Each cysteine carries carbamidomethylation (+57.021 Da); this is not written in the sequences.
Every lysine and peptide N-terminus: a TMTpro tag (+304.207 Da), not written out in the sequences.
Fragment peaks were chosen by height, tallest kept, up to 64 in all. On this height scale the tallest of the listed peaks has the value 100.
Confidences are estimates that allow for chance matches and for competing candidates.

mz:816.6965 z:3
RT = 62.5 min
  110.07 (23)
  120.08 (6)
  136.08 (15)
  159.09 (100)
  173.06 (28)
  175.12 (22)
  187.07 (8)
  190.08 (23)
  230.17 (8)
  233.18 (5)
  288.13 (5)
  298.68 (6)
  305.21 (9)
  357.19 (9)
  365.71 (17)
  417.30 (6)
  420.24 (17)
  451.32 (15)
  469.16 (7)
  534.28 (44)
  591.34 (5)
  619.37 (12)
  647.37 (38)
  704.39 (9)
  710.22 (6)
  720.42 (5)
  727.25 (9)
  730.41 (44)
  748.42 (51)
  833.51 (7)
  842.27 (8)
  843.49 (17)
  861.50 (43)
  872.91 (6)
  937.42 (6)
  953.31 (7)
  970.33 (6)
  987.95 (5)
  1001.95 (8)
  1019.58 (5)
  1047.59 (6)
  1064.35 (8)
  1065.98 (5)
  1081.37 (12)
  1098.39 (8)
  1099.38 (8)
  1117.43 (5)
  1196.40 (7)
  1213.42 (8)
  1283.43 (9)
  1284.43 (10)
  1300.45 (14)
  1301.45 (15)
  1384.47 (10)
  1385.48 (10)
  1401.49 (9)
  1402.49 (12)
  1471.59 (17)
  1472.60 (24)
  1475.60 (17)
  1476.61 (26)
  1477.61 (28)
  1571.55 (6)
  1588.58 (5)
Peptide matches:
* DNLTLWTSDQQDEEAGEGN with a sodium ion in place of a proton (+21.982 Da); the site is not settled, fairly confident
Protein: 14-3-3 protein eta (YWHAH, Q04917); Residues: 228-246; Taxon: Homo sapiens
Fragment ions:
- y2+, 190.08
- y5+, 469.16
- y7+, 727.25
- y8+, 842.27
- y9+, 970.33
- y10+, 1098.39
- y11+, 1213.42
- y12+, 1300.45
- y13+, 1401.49
- b1+, 420.24
- b2+, 534.28
- b3+, 647.37
- b4+, 748.42
- b5+, 861.50
- b6+, 1047.59
- y2-NH3+, 173.06
- y7-NH3+, 710.22
- y9-NH3+, 953.31
- y10-NH3+, 1081.37
- y11-NH3+, 1196.40
- y12-NH3+, 1283.43
- y13-NH3+, 1384.47
- b4-H2O+, 730.41
- b5-H2O+, 843.49
- a3+, 619.37
- a4+, 720.42
- a5+, 833.51
- a6+, 1019.58
- internal WT, 288.13
- imm(W), 159.09
- whole tag, 305.21
- y10+ 13C, 1099.38
- y12-NH3+ 13C, 1284.43
- y12+ 13C, 1301.45
- y13-NH3+ 13C, 1385.48
- y13+ 13C, 1402.49

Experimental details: This sample is of Homo sapiens origin. The sample: material: cells. The peptides result from digestion with trypsin. Fragmentation mode: HCD.